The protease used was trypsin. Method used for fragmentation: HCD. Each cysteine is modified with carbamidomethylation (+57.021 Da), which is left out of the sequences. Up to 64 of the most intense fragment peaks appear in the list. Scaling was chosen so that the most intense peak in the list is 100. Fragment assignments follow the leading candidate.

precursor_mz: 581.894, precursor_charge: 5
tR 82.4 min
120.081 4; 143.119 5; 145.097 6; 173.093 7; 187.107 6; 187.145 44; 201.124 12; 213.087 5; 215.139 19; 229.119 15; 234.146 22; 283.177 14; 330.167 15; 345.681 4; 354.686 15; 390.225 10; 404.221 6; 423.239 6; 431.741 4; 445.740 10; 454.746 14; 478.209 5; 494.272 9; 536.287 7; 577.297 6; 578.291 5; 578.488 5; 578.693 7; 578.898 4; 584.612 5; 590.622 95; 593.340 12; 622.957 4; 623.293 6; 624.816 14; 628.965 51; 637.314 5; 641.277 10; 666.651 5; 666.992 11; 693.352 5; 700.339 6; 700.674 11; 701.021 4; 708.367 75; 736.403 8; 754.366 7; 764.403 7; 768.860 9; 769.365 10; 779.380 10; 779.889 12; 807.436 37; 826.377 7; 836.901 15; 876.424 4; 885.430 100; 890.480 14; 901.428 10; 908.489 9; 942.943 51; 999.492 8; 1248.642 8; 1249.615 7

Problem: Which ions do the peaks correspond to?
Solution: imm. F 120.081 | a2 145.097 | b2 173.093 | int. TL-CO 187.145 | int. VT 201.124 | int. DP 213.087 | int. TL 215.139 | int. LD 229.119 | y2 234.146 | int. TLD 330.167 | b7-H2O++ 345.681 | b7++ 354.686 | b8++ 404.221 | b4 423.239 | b9-H2O++ 445.740 | b9++ 454.746 | y4 478.209 | b5 494.272 | precursor-H2O^5 578.291 | precursor-NH3^5 578.488 | precursor-NH3^5 iso1 578.693 | precursor-NH3^5 iso2 578.898 | y15+++ 590.622 | b6 593.340 | y10++ 624.816 | y16+++ 628.965 | y5 641.277 | y17+++ 666.651 | y17+++ iso1 666.992 | y11++ 693.352 | y18+++ 700.339 | y18+++ iso1 700.674 | b7 708.367 | y6 754.366 | y13++ 779.380 | b8 807.436 | y14++ 836.901 | y15-H2O++ 876.424 | y15++ 885.430 | b9-H2O 890.480 | y7 901.428 | b9 908.489 | y16++ 942.943 | y17++ 999.492 | y10 1248.642

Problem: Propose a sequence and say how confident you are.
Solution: ATLHAVDVTLDPDTAHPHLFLYEDSK 99%